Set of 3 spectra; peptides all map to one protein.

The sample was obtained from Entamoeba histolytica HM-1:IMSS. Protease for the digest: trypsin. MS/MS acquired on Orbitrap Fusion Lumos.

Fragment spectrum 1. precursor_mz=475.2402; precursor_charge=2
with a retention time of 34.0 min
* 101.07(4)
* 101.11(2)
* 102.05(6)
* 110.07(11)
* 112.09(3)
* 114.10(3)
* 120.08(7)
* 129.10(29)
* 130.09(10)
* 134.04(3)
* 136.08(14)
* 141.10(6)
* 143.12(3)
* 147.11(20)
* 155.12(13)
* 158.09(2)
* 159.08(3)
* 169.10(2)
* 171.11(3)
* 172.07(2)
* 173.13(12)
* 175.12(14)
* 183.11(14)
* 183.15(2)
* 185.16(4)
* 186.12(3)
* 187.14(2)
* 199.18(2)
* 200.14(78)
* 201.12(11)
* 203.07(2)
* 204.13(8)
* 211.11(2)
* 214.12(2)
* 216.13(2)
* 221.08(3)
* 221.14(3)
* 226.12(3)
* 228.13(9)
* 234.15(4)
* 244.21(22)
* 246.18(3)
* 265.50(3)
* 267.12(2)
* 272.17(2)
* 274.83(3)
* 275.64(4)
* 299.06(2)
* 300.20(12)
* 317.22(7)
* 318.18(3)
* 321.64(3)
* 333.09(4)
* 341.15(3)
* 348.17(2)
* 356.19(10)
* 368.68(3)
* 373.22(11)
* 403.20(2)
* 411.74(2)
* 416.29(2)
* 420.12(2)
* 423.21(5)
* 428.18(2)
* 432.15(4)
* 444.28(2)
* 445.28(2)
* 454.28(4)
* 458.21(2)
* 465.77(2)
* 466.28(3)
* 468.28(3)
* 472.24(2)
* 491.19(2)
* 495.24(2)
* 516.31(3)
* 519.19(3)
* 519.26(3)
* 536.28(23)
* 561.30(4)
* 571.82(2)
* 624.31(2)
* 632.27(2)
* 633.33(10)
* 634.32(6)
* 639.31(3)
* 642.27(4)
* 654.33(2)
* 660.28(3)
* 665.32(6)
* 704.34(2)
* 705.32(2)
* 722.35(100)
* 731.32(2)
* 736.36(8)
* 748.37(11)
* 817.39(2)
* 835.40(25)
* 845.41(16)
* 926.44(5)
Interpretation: NIGEYPTR [99%]
Assignments:
722.35 y6
200.14 a2
536.28 y4
136.08 imm Y
175.12 y1
373.22 y3
356.19 y3-NH3
228.13 b2
665.32 y5
102.05 imm E
519.26 y4-NH3
112.09 imm R-NH3
704.34 y6-H2O
211.11 b2-NH3
705.32 y6-NH3
158.09 y1-NH3

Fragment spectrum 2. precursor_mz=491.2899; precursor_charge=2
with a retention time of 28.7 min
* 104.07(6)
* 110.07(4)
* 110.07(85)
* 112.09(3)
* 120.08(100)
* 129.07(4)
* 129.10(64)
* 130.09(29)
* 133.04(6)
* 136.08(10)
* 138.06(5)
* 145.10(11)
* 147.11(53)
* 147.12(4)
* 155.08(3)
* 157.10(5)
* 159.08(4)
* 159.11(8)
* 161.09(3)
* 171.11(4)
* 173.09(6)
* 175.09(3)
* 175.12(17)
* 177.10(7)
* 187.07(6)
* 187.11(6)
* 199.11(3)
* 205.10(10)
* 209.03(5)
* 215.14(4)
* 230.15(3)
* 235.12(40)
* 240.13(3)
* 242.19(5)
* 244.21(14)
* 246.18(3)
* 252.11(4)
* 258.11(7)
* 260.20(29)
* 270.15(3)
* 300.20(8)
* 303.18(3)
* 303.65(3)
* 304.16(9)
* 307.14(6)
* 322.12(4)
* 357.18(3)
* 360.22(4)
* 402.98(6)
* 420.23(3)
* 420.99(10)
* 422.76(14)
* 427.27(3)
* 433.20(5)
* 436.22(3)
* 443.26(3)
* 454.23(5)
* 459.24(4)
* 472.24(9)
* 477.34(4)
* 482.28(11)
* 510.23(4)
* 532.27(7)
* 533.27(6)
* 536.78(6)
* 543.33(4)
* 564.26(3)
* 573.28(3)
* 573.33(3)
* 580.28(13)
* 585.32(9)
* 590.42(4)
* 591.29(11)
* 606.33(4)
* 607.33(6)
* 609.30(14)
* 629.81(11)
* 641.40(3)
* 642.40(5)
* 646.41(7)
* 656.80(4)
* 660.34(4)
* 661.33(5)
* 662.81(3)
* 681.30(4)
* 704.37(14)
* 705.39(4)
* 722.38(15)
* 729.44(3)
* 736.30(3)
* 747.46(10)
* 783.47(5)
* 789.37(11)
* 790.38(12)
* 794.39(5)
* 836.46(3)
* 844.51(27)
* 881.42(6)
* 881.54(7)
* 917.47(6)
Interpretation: HPTSSVIIK [99%]
Assignments:
110.07 imm H
129.10 y1-H2O
147.11 y1
235.12 b2
260.20 y2
130.09 y1-NH3
844.51 y8
722.38 b7
704.37 b7-H2O
609.30 b6
422.76 y8++
482.28 precursor-H2O++
591.29 b6-H2O
747.46 y7
585.32 int. PTSSVI
472.24 int. PTSSV
646.41 y6
242.19 y2-H2O
510.23 b5
729.44 y7-H2O
Likely interfering peptide: FGEAM[Oxidation]KEQVEER (3+, m/z 490.23): y1 175.12, b2 205.10, y2 304.16, y3 433.20, y4 532.27, y5 660.34, y6 789.37, y7 917.47

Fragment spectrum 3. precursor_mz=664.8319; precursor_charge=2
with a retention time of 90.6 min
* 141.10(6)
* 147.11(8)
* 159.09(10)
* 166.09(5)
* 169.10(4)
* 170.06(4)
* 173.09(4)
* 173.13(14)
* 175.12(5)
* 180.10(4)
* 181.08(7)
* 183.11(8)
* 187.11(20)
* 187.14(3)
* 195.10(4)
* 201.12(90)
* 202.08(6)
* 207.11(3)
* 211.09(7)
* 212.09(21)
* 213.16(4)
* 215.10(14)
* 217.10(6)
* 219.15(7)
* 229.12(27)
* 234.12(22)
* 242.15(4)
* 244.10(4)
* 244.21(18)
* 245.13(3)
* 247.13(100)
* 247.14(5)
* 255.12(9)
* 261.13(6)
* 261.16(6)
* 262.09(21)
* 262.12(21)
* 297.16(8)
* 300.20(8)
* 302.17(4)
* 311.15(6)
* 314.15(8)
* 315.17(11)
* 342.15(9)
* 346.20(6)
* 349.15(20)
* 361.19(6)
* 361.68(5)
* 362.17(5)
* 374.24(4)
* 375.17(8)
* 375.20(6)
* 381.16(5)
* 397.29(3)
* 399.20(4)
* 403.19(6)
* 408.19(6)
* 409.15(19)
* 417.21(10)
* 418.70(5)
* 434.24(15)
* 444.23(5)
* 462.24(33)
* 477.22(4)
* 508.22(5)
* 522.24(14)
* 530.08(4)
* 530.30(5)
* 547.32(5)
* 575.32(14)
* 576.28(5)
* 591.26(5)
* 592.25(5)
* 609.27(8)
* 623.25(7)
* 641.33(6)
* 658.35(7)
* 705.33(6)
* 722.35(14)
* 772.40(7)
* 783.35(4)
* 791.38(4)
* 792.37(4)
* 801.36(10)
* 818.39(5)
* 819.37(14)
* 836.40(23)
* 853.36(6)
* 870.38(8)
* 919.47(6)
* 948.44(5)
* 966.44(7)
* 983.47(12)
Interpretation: ISNFLM[Oxidation]NFVDI [99%]
Assignments:
247.13 y2
201.12 b2
462.24 b4
229.12 y2-H2O
836.40 b7
234.12 int. NF-CO
262.09 int. M[Oxidation]N
262.12 int. NF
187.11 int. VD-CO
349.15 int. SNF
409.15 int. M[Oxidation]NF
434.24 a4
819.37 b7-NH3
522.24 int. NFLM[Oxidation]
215.10 int. VD
575.32 b5
722.35 b6
173.13 a2
983.47 b8
315.17 b3
183.11 b2-H2O
297.16 b3-H2O
375.17 int. LM[Oxidation]N
658.35 b6-CH4SO
772.40 b7-CH4SO
966.44 b8-NH3
219.15 int. FV-CO
261.13 int. LM[Oxidation]
261.16 int. FL
408.19 int. FLM[Oxidation]
375.20 int. NFL
202.08 int. SN
705.33 b6-NH3
361.19 int. NFV
346.20 y3
818.39 b7-H2O
444.23 b4-H2O
508.22 int. M[Oxidation]NFV
247.14 int. FV
547.32 a5
362.17 int. FVD

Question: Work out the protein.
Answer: Inositol polyphosphate 5-phosphatase, putative (EHI_153490, C4LSE0).

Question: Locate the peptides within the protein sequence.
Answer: NIGEYPTR (490-497), HPTSSVIIK (740-748), ISNFLMNFVDI (754-764).

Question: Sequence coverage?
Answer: Covered residues: 28/764 (4%).